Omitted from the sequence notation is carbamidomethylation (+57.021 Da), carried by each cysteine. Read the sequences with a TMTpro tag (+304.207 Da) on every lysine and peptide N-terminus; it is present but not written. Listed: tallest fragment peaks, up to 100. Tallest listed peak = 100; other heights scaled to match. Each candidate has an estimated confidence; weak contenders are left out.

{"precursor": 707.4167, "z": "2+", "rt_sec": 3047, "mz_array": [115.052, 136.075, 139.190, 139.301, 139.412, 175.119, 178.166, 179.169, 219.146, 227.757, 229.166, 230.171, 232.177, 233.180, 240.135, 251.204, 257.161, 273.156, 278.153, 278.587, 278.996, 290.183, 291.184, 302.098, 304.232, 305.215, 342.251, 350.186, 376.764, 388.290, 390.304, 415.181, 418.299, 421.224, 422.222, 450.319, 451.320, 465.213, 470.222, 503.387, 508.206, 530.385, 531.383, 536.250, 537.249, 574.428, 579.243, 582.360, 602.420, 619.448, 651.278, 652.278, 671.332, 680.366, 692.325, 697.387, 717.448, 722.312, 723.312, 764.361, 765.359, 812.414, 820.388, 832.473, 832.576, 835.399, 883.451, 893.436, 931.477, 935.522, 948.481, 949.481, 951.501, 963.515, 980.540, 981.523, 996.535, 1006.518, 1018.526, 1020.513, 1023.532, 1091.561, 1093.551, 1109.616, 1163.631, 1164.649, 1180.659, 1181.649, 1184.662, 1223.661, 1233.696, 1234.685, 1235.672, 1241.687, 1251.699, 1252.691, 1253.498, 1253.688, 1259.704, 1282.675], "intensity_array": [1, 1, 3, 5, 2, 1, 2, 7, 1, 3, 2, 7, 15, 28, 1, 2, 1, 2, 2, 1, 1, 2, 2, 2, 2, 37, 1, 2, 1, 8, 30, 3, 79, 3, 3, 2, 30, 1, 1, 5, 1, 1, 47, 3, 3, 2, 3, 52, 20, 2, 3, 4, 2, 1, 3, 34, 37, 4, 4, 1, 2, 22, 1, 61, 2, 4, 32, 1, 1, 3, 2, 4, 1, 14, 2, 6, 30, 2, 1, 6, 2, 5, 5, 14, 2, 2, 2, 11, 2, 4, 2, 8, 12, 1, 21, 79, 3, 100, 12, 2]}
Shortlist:
#1 LLADDMK (confident, 99%)
Chemical formula: C50[13C]14H110N10[15N]4O18S
Theoretical neutral mass: 1412.8194 Da
Explained intensity: 53%
Taxon: Homo sapiens
Residues whose order the peaks leave open: none
Interpreted peaks: b1 (418.299) | b5 (832.473) | y2 (582.360) | b2 (531.383) | b4 (717.448) | whole tag (305.215) | y3 (697.387) | y5 (883.451) | y6 (996.535) | a1 (390.304) | y1 (451.320) | y4 (812.414) | b3 (602.420) | b6 (963.515) | a2 (503.387) | internal LADD (415.181) | a6 (935.522) | internal ADD (302.098) | a3 (574.428) | y3-NH3 (680.366)

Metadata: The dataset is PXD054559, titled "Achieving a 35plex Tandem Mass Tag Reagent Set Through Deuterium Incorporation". The biological source of the sample is Homo sapiens. Recorded for this sample: material: cells. The digesting enzyme was trypsin. Precursor fragmentation: HCD.